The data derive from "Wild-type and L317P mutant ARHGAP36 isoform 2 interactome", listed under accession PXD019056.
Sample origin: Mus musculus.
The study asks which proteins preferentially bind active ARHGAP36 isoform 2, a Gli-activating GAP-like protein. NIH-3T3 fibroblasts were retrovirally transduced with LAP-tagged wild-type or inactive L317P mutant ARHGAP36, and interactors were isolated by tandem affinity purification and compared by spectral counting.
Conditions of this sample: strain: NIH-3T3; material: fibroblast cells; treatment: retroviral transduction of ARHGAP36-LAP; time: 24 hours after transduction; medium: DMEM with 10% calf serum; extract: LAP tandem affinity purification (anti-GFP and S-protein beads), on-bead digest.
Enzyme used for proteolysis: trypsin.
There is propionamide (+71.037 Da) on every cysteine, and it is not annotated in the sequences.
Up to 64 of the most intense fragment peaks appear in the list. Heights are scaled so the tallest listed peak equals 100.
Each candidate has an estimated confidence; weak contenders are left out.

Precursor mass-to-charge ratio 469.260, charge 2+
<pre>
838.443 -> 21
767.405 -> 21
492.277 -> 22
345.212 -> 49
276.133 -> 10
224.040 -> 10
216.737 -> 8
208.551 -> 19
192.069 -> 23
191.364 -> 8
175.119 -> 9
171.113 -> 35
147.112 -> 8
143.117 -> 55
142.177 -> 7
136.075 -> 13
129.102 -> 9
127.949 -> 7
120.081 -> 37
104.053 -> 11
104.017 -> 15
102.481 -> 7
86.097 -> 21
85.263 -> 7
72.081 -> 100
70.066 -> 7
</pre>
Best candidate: VAFQFPTK (high)
Elemental formula: C46H68N10O11; Share of listed intensity explained: 69%; Bond coverage: 5 of 7; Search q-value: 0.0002; From protein: Cell division cycle-associated 7-like protein (Cdca7l, Q922M5); Position in protein: 141-148; Organism: Mus musculus; Measured neutral mass: 936.505 Da; Residues the ladder does not order: F3-Q4, P6-T7
Annotated peaks: 72.08 = imm. V, 143.12 = a(2), 345.21 = y(3), 120.08 = imm. F, 171.11 = b(2), 492.28 = y(4), 767.41 = y(6), 838.44 = y(7), 276.13 = internal FQ, 129.10 = y(1)-H2O, 147.11 = y(1), 70.07 = imm. P